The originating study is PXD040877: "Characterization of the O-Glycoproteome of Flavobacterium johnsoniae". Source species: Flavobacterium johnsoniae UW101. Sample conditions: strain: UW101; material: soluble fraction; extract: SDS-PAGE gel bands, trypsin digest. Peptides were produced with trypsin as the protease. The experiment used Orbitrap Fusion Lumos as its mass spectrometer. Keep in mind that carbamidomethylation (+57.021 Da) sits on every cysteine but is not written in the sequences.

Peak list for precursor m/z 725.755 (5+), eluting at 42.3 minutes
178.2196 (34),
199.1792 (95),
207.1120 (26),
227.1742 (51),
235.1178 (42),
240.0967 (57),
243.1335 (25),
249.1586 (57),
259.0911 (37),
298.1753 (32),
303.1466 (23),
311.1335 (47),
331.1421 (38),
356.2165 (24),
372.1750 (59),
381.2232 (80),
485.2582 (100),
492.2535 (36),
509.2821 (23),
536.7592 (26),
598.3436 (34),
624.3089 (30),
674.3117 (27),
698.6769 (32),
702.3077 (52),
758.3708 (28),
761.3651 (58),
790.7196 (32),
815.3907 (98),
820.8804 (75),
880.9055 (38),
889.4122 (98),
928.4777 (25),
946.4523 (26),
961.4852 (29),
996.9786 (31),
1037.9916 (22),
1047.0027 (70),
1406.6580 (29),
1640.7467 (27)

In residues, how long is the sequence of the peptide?
Length: 31 residues.

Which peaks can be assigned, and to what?
199.18 [a2], 227.17 [b2], 235.12 [internal-PH], 243.13 [internal-IE], 259.09 [internal-EE], 331.14 [internal-LCG], 356.22 [b3], 372.18 [internal-IEE], 381.22 [y3], 485.26 [b4], 492.25 [y4-NH3], 509.28 [y4], 536.76 [y9-NH3++], 598.34 [b5], 624.31 [y5], 758.37 [b6], 761.37 [y6], 815.39 [b7], 820.88 [y14++], 880.91 [y15-NH3++], 889.41 [y15++], 928.48 [b8], 961.49 [y8], 1037.99 [y18-H2O++], 1047.00 [y18++], 1406.66 [y12], 1640.75 [y14]

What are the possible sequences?
#1 IIEELCGIEQAYITTIHSFTTDQSLHDQPHK	high, 99%

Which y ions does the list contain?
y3, y4, y5, y6, y8, y12, y14, y15 and y18.

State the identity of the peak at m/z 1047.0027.
The peak at m/z 1047.0027 is y18++: the last 18 residues (TTIHSFTTDQSLHDQPHK), charge 2+.